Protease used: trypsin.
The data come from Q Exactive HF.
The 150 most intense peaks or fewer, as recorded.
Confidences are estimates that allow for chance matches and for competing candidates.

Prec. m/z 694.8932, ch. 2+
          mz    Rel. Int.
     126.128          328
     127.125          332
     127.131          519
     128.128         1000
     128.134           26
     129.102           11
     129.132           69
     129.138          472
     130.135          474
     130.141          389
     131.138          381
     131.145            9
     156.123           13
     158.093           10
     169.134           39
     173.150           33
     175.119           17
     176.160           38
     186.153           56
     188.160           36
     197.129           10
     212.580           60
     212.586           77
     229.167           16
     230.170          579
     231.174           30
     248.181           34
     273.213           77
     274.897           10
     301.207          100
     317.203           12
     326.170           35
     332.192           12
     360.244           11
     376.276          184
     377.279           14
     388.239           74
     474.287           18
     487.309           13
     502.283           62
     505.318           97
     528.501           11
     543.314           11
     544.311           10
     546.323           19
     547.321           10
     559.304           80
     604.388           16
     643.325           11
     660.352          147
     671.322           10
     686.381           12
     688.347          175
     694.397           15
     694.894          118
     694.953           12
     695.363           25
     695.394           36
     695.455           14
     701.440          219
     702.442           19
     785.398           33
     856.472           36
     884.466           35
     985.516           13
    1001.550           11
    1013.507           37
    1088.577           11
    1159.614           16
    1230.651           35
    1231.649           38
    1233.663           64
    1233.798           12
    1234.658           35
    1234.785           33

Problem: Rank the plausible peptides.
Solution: (+229.16)-ASNGEPVEK(+229.16) - very high

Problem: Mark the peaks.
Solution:
y1	376.276
y2	505.318
y3	604.388
y4	701.440
y7	1001.550
y8	1088.577
b1	301.207
b2	388.239
b3	502.283
b4	559.304
b5	688.347
b6	785.398
b7	884.466
b8	1013.507
y2-H2O	487.309
b5-NH3	671.322
a1	273.213
a2	360.244
a3	474.287
a5	660.352
a7	856.472
a8	985.516
precursor-NH3++	686.381
precursor++	694.894
internal PV-CO	169.134
internal PV	197.129
internal EPV	326.170
whole tag	230.170
reporter ion	126.128
reporter ion	127.125
reporter ion	127.131
reporter ion	128.128
reporter ion	128.134
reporter ion	129.132
reporter ion	129.138
reporter ion	130.135
reporter ion	130.141
reporter ion	131.138
reporter ion	131.145
whole tag isotope	231.174
y1 isotope	377.279
precursor++ isotope	695.394
y4 isotope	702.442

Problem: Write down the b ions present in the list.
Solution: b1, b2, b3, b4, b5, b6, b7 and b8.

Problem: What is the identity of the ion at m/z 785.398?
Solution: At m/z 785.398: b6, corresponding to the first 6 residues (ASNGEP), charge 1+.